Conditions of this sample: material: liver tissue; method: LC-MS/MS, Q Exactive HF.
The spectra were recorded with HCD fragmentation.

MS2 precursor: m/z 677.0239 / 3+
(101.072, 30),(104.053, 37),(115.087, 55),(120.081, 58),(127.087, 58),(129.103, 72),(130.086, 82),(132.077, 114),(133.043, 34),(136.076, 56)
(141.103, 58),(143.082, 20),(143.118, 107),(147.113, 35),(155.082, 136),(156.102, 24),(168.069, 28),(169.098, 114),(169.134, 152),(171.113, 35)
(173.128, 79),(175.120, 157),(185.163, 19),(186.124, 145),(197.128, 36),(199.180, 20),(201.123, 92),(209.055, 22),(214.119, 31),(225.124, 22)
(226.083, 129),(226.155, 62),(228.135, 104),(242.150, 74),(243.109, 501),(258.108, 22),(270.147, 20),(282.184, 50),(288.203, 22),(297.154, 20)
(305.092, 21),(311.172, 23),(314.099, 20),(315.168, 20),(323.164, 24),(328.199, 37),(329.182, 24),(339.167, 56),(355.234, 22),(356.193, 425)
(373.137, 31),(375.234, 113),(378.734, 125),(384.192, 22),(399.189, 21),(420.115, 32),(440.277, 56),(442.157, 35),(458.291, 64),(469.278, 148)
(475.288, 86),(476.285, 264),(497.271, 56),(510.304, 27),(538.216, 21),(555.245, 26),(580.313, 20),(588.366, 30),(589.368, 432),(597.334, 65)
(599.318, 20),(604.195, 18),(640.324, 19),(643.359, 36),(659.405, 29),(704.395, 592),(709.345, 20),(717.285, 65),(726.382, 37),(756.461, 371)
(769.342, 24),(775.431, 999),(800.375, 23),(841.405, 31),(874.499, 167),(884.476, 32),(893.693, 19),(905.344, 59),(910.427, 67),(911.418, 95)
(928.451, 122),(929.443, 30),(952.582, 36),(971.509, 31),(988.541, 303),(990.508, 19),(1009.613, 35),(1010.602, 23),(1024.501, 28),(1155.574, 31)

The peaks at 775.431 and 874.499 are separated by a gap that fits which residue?
The difference is 99.068, which corresponds to valine (V), residue mass 99.068.

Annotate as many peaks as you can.
m/z 175.120: y1
m/z 288.203: y2
m/z 375.234: y3
m/z 476.285: y4
m/z 589.368: y5
m/z 704.395: y6
m/z 775.431: y7
m/z 874.499: y8
m/z 988.541: y9
m/z 243.109: b2
m/z 356.193: b3
m/z 469.278: b4
m/z 597.334: b5
m/z 726.382: b6
m/z 841.405: b7
m/z 928.451: b8
m/z 1155.574: b10
m/z 971.509: y9-NH3
m/z 226.083: b2-NH3
m/z 339.167: b3-NH3
m/z 580.313: b5-NH3
m/z 709.345: b6-NH3
m/z 910.427: b8-H2O
m/z 911.418: b8-NH3
m/z 1024.501: b9-NH3
m/z 328.199: a3
m/z 143.118: VA-CO internal
m/z 171.113: VA internal
m/z 173.128: SL-CO internal
m/z 186.124: NV-CO internal
m/z 201.123: SL internal
m/z 214.119: NV internal
m/z 228.135: LN internal
m/z 242.150: QL internal
m/z 258.108: QE internal
m/z 297.154: SLN-H2O internal
m/z 315.168: SLN internal
m/z 355.234: QLL internal
m/z 373.137: QED internal
m/z 101.072: Imm-Q

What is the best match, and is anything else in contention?
NQLLQEDSLNVADLTSLR
ID confidence: firm, 99%
Probably co-isolated: SGC(cam)DPSIMGIGPVPAISGALK (3+, m/z 676.35): y1 147.113, b3 305.092, y5 475.288, y7 659.405, b7 717.285, y8 756.461, b9 905.344, y10 952.582